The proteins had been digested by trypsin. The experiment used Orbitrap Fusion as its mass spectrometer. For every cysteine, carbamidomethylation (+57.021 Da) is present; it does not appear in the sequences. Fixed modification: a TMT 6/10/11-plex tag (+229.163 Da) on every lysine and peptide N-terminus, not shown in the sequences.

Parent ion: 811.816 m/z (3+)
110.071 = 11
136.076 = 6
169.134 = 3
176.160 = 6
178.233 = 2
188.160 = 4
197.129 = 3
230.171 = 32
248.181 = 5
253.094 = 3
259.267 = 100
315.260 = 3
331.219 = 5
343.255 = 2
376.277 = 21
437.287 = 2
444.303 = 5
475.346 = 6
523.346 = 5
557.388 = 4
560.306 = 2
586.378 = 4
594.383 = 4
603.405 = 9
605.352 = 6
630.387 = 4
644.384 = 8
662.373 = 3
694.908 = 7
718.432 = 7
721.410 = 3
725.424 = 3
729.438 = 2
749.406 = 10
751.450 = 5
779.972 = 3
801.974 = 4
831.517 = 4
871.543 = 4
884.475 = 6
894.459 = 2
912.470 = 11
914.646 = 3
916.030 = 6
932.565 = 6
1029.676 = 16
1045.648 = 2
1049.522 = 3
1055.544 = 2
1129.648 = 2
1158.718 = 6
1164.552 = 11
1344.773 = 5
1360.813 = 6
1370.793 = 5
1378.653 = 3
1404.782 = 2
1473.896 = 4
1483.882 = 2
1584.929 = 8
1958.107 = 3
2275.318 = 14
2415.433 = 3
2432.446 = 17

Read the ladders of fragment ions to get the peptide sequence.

Charge 3+ and m/z 811.816 put the neutral mass of the precursor at 2432.426 Da.

Beginning at water plus a proton (19.018), read the y ions from the C-terminus:
y1 376.277: +357.259 = K(+229.16)
y2 475.346: +99.069 = V
y3 603.405: +128.059 = Q
y4 718.432: +115.027 = D
y5 831.517: +113.085 = L/I
y6 932.565: +101.048 = T
y7 1045.648: +113.083 = L/I
y(n) 1404.782: +359.134 = a gap (residues unknown)
The gap from the last y ion to the whole peptide (MH+) is 1028.65, which corresponds to a gap (residues unknown)

b-ion series, N-terminus onward, starting at 1.007 (a proton):
b1 331.219: +330.212 = T with the terminal +229.16
b2 444.303: +113.084 = L/I
b3 557.388: +113.085 = L/I
b4 914.646: +357.258 = K(+229.16)
b5 1029.676: +115.030 = D
b6 1158.718: +129.042 = E

Between the cleavages of b 1158.718 and y 1045.648, by the precursor mass: 230.07 = tentatively E + T, order unknown

So far the sequence reads TLLKDE<230.07>LTLDQVK, with masses in place of the unread parts. Read L as L or I.

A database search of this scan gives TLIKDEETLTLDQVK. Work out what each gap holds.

230.07 Da is ET, whose residues add up to 230.090.
Total: 2432.435 Da calculated, 2432.426 Da from the precursor.

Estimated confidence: 99%
Annotation: 376.277: y1 | 475.346: y2 | 603.405: y3 | 718.432: y4 | 831.517: y5 | 932.565: y6 | 1045.648: y7 | 1404.782: y10 | 331.219: b1 | 444.303: b2 | 557.388: b3 | 914.646: b4 | 1029.676: b5 | 1158.718: b6 | 644.384: b7^2 | 694.908: b8^2 | 751.450: b9^2 | 801.974: b10^2 | 916.030: b12^2 | 586.378: y3-NH3 | 1370.793: b8-H2O | 1483.882: b9-H2O | 1584.929: b10-H2O | 230.171: tag ion